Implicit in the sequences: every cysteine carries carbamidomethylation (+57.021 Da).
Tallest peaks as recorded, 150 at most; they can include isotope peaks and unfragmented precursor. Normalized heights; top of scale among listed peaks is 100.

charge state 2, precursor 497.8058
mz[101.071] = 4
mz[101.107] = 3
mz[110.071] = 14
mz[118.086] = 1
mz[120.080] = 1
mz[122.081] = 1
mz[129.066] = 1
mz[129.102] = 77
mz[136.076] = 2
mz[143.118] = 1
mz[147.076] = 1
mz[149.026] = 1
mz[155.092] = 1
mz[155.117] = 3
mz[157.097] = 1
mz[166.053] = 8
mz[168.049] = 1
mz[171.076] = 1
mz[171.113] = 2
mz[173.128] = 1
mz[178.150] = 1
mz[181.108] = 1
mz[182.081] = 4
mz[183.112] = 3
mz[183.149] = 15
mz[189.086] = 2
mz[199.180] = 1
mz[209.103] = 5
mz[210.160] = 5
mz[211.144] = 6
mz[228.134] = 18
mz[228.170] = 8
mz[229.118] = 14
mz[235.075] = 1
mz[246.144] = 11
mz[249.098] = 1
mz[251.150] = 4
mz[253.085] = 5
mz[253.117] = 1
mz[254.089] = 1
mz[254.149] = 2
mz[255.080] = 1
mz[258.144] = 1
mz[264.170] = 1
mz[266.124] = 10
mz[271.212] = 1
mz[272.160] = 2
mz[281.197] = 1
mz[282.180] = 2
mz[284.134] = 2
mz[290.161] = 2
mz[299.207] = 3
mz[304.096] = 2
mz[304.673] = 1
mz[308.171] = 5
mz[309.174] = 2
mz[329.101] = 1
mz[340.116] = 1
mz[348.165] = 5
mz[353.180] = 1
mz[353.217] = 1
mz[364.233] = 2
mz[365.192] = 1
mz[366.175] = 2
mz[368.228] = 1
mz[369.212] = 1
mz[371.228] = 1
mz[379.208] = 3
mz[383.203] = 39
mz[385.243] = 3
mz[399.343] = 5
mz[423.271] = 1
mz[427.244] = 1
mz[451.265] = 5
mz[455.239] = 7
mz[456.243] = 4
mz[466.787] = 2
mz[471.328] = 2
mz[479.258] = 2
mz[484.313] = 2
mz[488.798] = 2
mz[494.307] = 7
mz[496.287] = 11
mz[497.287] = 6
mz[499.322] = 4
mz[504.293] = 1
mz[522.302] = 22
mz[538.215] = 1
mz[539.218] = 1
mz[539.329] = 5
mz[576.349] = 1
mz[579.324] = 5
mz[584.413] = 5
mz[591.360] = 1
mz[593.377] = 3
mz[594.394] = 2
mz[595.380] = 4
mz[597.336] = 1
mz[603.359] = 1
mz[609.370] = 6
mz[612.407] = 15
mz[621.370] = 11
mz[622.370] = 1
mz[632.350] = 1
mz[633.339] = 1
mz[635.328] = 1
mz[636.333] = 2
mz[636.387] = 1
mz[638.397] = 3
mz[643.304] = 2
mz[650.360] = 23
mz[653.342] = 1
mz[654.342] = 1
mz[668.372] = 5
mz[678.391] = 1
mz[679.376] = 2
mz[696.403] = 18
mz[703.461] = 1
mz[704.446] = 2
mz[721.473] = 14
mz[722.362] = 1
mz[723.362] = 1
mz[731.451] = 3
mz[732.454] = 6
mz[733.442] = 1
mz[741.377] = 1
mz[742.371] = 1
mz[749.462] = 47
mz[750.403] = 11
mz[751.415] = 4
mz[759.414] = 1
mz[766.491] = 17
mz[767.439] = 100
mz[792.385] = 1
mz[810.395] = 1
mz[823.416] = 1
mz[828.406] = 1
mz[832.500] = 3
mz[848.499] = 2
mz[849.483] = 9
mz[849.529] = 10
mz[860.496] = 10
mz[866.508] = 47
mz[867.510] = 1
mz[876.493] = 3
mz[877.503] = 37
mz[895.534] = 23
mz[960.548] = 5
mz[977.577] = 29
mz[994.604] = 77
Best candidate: KVASLLHQV
Probability correct: 99%
Mods: none; Formula: C45H79N13O12; Precursor error: -0.1 ppm; Protein: TNFAIP3-interacting protein 2 (TNIP2, Q8NFZ5)
Peak labels:
y1: 118.086
y2: 246.144
y3: 383.203
y5: 609.370
y6: 696.403
y7: 767.439
y8: 866.508
b2: 228.170
b3: 299.207
b6: 612.407
b7: 749.462
y2-H2O: 228.134
y2-NH3: 229.118
y3-H2O: 365.192
y3-NH3: 366.175
y4-NH3: 479.258
y6-H2O: 678.391
y6-NH3: 679.376
y8-H2O: 848.499
y8-NH3: 849.483
b2-H2O: 210.160
b2-NH3: 211.144
b3-H2O: 281.197
b3-NH3: 282.180
b4-H2O: 368.228
b4-NH3: 369.212
b6-H2O: 594.394
b6-NH3: 595.380
b7-H2O: 731.451
b8-NH3: 860.496
a1: 101.107
a3: 271.212
a6: 584.413
a7: 721.473
precursor-H2O++: 488.798
precursor: 994.604
internal VA-CO: 143.118
internal VA: 171.113
internal LH: 251.150
internal ASL-H2O: 254.149
internal VAS: 258.144
internal HQ: 266.124
internal ASL: 272.160
internal LLH: 364.233
internal VASL: 371.228
internal LHQ: 379.208
internal ASLL: 385.243
internal SLLH: 451.265
immonium Q: 101.071
immonium H: 110.071
y8 M+1: 867.510

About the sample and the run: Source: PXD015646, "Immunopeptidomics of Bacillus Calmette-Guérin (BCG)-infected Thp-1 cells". Sample conditions: organism: Homo sapiens infected with Mycobacterium bovis BCG; strain: THP-1; material: macrophage-like cells (PMA-differentiated); treatment: infection with BCG-GFP; extract: HLA class I-bound peptides (W6/32 immunoprecipitation); fraction: pooled odd HPLC fractions. A protease was not used on the sample before the peptides were measured. The instrument in this experiment was Orbitrap Fusion Lumos.